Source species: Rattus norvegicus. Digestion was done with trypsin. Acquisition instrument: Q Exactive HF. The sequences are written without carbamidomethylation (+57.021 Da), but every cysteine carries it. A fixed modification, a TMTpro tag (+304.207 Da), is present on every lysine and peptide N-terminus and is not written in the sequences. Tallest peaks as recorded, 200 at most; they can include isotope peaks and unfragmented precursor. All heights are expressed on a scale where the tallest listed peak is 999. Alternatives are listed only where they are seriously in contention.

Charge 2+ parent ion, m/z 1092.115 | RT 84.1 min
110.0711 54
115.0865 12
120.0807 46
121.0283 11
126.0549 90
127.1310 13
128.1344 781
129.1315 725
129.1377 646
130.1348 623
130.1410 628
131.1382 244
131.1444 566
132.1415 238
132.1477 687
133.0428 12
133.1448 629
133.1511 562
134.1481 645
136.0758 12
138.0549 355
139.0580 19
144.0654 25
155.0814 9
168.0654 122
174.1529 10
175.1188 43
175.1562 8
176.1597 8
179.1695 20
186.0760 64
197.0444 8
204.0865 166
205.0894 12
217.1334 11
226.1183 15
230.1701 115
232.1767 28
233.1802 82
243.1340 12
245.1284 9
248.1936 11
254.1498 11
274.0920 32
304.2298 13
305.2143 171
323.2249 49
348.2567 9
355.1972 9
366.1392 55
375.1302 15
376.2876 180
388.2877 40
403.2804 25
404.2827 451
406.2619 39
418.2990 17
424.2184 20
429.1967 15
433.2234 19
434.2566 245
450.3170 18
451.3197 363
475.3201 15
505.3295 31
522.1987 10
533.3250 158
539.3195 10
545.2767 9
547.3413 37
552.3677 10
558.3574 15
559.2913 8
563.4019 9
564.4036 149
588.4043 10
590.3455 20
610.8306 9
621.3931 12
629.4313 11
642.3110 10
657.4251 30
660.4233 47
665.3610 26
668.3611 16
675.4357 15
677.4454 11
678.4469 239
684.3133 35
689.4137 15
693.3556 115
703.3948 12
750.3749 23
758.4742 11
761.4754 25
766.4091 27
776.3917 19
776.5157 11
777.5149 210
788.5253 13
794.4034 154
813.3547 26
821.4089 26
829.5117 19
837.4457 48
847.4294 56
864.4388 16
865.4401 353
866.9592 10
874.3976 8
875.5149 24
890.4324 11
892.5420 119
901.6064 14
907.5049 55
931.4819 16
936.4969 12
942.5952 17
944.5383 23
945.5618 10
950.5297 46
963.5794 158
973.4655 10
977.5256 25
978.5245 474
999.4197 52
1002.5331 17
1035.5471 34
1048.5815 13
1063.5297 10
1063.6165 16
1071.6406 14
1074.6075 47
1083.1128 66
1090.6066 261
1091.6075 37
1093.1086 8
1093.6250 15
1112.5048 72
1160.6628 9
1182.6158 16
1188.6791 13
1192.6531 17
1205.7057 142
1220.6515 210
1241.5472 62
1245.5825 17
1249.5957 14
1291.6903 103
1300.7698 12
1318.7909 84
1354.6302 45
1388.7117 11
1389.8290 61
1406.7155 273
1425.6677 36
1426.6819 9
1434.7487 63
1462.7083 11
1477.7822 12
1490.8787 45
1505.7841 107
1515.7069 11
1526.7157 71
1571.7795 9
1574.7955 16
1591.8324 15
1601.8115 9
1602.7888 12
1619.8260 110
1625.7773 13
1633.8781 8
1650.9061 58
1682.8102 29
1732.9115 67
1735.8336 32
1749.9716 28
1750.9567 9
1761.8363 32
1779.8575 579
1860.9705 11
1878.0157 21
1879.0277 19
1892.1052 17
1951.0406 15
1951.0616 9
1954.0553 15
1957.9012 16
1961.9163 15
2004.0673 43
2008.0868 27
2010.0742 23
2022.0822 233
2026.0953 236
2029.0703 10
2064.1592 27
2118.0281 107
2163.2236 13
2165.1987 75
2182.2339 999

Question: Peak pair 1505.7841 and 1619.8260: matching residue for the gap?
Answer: A gap of 114.0419 fits asparagine (N), residue mass 114.0429.

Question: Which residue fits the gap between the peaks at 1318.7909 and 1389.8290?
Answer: Between the peaks lies a gap of 71.0381, matching alanine (A), for which the residue mass is 71.0371.

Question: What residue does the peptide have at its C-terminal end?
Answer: K, that is, lysine.

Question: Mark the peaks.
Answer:
451.3197	y(1)
564.4036	y(2)
678.4469	y(3)
777.5149	y(4)
892.5420	y(5)
963.5794	y(6)
1205.7057	y(8)
1318.7909	y(9)
1389.8290	y(10)
1490.8787	y(11)
1650.9061	y(12)
1749.9716	y(13)
434.2566	b(1)
533.3250	b(2)
693.3556	b(3)
794.4034	b(4)
865.4401	b(5)
978.5245	b(6)
1220.6515	b(8)
1291.6903	b(9)
1406.7155	b(10)
1505.7841	b(11)
1619.8260	b(12)
1732.9115	b(13)
875.5149	y(5)-NH3
945.5618	y(6)-H2O
1074.6075	y(7)-H2O
1188.6791	y(8)-NH3
1300.7698	y(9)-H2O
1633.8781	y(12)-NH3
776.3917	b(4)-H2O
847.4294	b(5)-H2O
1388.7117	b(10)-H2O
1601.8115	b(12)-H2O
1602.7888	b(12)-NH3
406.2619	a(1)
505.3295	a(2)
665.3610	a(3)
766.4091	a(4)
837.4457	a(5)
950.5297	a(6)
1192.6531	a(8)
1477.7822	a(11)
1591.8324	a(12)
1083.1128	prec-H2O++
243.1340	int LE
429.1967	int LEAD
133.0428	Imm-C(cam)
305.2143	cleaved tag
127.1310	tag reporter
128.1344	tag reporter
129.1315	tag reporter
129.1377	tag reporter
130.1348	tag reporter
130.1410	tag reporter
131.1382	tag reporter
131.1444	tag reporter
132.1415	tag reporter
132.1477	tag reporter
133.1448	tag reporter
133.1511	tag reporter
134.1481	tag reporter

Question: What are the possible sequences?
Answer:
  EVCTALLEADVNIK [confident]

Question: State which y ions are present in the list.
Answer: y1, y2, y3, y4, y5, y6, y8, y9, y10, y11, y12 and y13.

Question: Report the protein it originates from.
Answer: Signal recognition particle subunit SRP54 (Srp54, Q6AYB5), residues 34 to 47 (not unique: other genes encoding it, 1).